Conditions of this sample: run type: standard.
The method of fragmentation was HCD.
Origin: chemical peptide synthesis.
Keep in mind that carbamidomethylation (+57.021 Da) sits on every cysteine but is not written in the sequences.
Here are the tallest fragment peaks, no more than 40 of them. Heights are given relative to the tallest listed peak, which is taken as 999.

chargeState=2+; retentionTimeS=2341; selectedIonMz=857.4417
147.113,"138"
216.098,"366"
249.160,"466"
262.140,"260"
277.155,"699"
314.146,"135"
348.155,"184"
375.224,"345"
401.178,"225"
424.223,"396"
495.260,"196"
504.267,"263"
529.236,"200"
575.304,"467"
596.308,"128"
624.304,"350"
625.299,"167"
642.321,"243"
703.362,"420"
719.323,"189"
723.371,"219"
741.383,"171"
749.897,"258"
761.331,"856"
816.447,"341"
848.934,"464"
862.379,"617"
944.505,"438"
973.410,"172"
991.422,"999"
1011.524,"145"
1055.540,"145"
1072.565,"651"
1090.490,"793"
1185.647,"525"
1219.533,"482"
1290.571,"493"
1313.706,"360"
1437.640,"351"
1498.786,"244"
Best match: SQGQQLQQLQAELDK
Confidence in the match: 99%
Not ruled out: none
Modified residues: none | Formula: C71H120N22O27 | Precursor error: -0.3 ppm | Intensity explained: 50% | Backbone bonds with an ion: 12 of 14 | Order taken from the database: S1-Q2, G3-Q4
Annotated peaks:
ion	m/z
y9	1072.565
y10	1185.647
y5	575.304
precursor-NH3(2+)	848.934
y8	944.505
y6	703.362
b2	216.098
y11	1313.706
b6-H2O	624.304
y3	375.224
y7	816.447
y4	504.267
y2	262.140
y13(2+)	749.897
y13	1498.786
b6	642.321
b4	401.178
b5	529.236
y13-NH3(2+)	741.383
b6-NH3	625.299
y9-NH3	1055.540
b9	1011.524
y1	147.113
int. QGQ	314.146